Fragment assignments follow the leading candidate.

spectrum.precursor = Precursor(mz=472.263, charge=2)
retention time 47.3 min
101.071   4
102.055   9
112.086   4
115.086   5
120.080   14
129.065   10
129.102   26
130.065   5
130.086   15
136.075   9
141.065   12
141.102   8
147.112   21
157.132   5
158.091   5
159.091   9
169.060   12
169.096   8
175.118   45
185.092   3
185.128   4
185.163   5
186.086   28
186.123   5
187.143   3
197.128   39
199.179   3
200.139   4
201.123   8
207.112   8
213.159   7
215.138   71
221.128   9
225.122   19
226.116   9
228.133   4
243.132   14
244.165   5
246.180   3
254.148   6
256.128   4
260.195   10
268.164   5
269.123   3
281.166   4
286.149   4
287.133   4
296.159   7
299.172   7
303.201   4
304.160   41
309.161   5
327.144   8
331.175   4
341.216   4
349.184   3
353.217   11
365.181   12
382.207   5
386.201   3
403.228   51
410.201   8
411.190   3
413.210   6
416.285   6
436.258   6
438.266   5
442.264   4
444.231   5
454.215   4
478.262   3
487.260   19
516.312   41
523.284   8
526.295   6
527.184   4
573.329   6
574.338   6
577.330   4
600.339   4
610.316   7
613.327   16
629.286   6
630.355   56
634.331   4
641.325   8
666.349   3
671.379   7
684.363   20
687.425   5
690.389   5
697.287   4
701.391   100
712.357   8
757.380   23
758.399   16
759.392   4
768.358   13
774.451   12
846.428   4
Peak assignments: 175.12 is y1 | 304.16 is y2 | 403.23 is y3 | 516.31 is y4 | 630.36 is y5 | 701.39 is y6 | 243.13 is b2 | 158.09 is y1-NH3 | 286.15 is y2-H2O | 287.13 is y2-NH3 | 386.20 is y3-NH3 | 613.33 is y5-NH3 | 684.36 is y6-NH3 | 225.12 is b2-H2O | 296.16 is b3-H2O | 410.20 is b4-H2O | 411.19 is b4-NH3 | 523.28 is b5-H2O | 102.06 is a1 | 215.14 is a2 | 157.13 is internal-LA-CO | 185.13 is internal-LA | 185.16 is internal-LV-CO | 186.09 is internal-AN | 200.14 is internal-NL-CO | 213.16 is internal-LV | 228.13 is internal-NL | 299.17 is internal-LAN | 112.09 is immonium R-NH3
ID: ELANLVER
Estimated probability: 99%
Mods: none | Elemental formula: C40H70N12O14 | Calculated monoisotopic mass: 942.5134 Da | Protein match: Sigma-54 dependent transcriptional activator (VC_2137, Q9KQ66) | Protein positions: 355-362 | Species: Vibrio cholerae | Observed mass: 942.511 Da

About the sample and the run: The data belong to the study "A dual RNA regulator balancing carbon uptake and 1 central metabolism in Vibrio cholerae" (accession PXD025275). The analysed material came from Vibrio cholerae O1 biovar El Tor str. N16961. Experimental condition: material: cell lysate immunoprecipitate; genotype: wild type with SPA-tagged vcdP over-expression plasmid; treatment: anti-FLAG pull-down; medium: LB; time: mid-log phase. enzyme=trypsin. Tandem mass spectra were obtained on Q Exactive Plus by means of HCD fragmentation.